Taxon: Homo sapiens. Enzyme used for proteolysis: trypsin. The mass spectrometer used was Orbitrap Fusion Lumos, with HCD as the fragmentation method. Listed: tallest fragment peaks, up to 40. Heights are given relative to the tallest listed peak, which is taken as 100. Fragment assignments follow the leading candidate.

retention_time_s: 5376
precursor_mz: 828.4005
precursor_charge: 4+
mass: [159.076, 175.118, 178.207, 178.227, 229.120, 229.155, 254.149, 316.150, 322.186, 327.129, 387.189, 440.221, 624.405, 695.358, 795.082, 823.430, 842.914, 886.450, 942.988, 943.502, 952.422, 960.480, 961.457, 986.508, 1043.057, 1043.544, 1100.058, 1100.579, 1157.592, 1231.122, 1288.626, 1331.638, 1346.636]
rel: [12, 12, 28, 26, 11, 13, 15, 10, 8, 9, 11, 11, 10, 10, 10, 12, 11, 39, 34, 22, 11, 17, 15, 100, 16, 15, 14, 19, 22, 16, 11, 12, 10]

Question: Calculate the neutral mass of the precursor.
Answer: 3309.573 Da, i.e. (m/z − 1.00728) × 4.

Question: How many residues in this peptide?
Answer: Length: 27 residues.

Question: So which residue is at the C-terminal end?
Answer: Arginine [R].

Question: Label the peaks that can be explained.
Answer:
y1 +R: 175.118
y2 +F: 322.186
y5 +LME: 695.358
y7 +HQ: 960.480
y9 +EK(+114.04): 1331.638
y13^2+: 886.450
y14^2+ +L: 942.988
y15^2+ +S: 986.508
y16^2+ +I: 1043.057
y17^2+ +N: 1100.058
y18^2+ +D: 1157.592
y19^2+ +F: 1231.122
b2 +AS: 159.076
b4 +ID: 387.189
b3-H2O: 254.149
b5-H2O: 440.221
ID internal: 229.120
SID internal: 316.150

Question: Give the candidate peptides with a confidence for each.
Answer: ASIDAYDNFDNISLAQQLEK(+114.04)HQLMEFR (confidence 0.99)

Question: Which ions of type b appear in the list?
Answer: b2 and b4.

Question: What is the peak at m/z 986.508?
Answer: Peak m/z 986.508 -> y15^2+: the last 15 residues (SLAQQLEKHQLMEFR), charge 2+.

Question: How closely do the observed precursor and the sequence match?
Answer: Theoretical m/z = 828.4004, thus error = +0.1 ppm.